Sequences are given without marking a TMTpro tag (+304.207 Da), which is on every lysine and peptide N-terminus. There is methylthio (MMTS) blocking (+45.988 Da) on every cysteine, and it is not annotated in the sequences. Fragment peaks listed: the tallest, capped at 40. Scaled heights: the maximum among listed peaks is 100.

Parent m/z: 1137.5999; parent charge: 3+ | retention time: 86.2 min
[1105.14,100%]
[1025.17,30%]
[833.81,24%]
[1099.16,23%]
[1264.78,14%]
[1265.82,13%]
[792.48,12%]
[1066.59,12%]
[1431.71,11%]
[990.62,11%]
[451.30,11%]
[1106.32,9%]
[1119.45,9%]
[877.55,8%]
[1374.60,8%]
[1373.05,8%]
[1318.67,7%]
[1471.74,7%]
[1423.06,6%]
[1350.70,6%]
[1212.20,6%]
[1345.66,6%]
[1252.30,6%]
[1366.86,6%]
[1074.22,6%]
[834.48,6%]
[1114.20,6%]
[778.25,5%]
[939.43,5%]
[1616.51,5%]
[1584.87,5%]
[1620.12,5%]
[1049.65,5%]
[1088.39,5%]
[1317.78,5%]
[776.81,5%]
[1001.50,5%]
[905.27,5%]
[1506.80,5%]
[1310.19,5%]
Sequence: VSGDDVIEKDS[+79.9663]PESPFEVIIDK
ID confidence: tentative
Runners-up: VSGDDVIEKDSPES[+79.9663]PFEVIIDK [tentative]
Same sequence; the site is what is uncertain.
Organism: Homo sapiens
Ion assignments under the best match: 451.30 y1; 778.25 b5; 792.48 y4; 833.81 b10^2; 877.55 b6; 990.62 b7; 1025.17 b14-H3PO4^2; 1105.14 p-H3PO4^3; 1119.45 b8; 1264.78 y8; 1265.82 y8+i; 1310.19 b18^2; 1317.78 b19-H3PO4^2; 1366.86 b19^2; 1374.60 y18^2 or b20-H3PO4^2; 1431.71 b21-H3PO4^2; 1471.74 b21-H2O^2

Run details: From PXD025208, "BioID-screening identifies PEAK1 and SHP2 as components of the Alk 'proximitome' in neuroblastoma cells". The sample under study is from Homo sapiens. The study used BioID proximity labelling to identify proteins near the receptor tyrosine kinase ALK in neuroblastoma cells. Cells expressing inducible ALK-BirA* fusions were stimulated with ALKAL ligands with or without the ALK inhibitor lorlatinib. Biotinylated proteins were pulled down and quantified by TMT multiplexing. Experimental condition: strain: neuroblastoma cell line expressing inducible ALK-BirA*; material: cells; extract: streptavidin pull-down of biotinylated proteins. For digestion, trypsin was used. How were the spectra acquired? On Orbitrap Fusion Lumos, using CID. Low-resolution MS/MS; allow 0.5 m/z on fragment masses.